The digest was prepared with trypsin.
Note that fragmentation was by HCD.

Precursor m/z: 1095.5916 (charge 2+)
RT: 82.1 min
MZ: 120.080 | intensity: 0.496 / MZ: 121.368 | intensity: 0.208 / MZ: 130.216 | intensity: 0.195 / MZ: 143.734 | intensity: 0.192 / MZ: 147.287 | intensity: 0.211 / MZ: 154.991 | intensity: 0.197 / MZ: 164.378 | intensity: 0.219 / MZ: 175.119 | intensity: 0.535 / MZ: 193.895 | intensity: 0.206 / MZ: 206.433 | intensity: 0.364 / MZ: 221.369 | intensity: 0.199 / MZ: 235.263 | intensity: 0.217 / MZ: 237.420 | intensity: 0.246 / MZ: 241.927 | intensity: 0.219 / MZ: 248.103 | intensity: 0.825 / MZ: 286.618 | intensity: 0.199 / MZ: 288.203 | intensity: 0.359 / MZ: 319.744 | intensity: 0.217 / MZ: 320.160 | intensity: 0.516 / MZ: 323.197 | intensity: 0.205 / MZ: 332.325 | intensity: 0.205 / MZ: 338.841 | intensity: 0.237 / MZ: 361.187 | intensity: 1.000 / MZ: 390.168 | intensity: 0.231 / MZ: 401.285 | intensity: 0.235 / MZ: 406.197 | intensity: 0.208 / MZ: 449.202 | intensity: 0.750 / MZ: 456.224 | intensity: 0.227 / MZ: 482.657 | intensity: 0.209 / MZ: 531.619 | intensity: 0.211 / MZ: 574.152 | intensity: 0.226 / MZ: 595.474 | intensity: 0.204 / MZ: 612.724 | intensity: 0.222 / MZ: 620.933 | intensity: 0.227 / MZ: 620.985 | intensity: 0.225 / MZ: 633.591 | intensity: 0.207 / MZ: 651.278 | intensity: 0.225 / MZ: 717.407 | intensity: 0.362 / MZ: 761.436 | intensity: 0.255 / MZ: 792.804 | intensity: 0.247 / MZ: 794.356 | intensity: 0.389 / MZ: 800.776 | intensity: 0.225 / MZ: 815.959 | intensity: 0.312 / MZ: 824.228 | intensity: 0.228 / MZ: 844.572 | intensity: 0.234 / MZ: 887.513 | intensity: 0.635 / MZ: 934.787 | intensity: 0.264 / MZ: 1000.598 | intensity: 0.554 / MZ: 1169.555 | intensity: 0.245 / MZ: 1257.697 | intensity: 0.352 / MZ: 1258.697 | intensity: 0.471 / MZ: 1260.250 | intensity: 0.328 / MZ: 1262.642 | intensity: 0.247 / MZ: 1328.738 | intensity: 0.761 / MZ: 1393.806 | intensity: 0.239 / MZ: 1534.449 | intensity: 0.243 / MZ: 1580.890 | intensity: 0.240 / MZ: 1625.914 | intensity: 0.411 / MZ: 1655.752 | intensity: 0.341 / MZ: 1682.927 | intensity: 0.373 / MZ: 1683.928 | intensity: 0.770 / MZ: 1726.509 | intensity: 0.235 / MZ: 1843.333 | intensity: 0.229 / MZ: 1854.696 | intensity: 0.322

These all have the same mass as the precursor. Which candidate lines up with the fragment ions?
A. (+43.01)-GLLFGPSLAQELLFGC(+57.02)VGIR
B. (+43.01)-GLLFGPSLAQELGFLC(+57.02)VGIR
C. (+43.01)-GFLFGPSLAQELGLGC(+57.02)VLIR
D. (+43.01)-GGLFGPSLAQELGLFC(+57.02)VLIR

It is C, (+43.01)-GFLFGPSLAQELGLGC(+57.02)VLIR.

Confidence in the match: very strong, 99%
What each peak is: y1 (175.119), y2 (288.203), y3 (401.285), y6 (717.407), y8 (887.513), y9 (1000.598), y11 (1257.697), y12 (1328.738), y15 (1625.914), y16 (1682.927), b2 (248.103), b3 (361.187), imm(F) (120.080), y11 M+1 (1258.697)